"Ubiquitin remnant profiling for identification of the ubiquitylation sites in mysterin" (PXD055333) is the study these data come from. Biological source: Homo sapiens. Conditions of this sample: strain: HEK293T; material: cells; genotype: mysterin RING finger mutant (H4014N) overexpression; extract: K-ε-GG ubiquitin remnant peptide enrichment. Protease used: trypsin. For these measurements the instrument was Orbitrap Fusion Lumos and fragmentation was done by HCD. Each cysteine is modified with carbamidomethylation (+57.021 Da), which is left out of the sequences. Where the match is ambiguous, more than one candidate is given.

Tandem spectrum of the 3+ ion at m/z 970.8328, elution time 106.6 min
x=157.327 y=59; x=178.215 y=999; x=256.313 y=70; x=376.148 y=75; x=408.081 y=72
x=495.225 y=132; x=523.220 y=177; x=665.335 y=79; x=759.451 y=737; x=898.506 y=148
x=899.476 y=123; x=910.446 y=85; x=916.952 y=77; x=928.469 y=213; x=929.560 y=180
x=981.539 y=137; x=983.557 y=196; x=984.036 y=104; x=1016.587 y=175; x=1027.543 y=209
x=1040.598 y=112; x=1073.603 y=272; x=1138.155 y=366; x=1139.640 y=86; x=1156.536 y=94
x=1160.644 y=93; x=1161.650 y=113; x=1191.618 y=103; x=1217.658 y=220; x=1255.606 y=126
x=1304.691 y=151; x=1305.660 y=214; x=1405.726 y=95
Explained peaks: 759.451 (y6); 910.446 (b7-H2O); 928.469 (b7); 929.560 (y8); 1016.587 (y9); 1027.543 (b8); 1073.603 (y10); 1160.644 (y11); 1161.650 (y11 13C); 1217.658 (y12); 1304.691 (y13); 1405.726 (y14)
Likeliest peptide: DK(gg)TLQDLVYDLSTSGSGSGLPLFVQR [probable]
Modified residues: a diglycine remnant of ubiquitin on K2
Formula: C127H204N34O44
Calculated monoisotopic mass: 2909.4771 Da
Protein: Activin receptor type-1B (ACVR1B, P36896)
Protein positions: 176-201
Protein's organism: Homo sapiens
Neutral mass: 2909.477 Da
Order not fixed by the main ion series: D1-L7, Y9-S12, G19-L20, P21-R26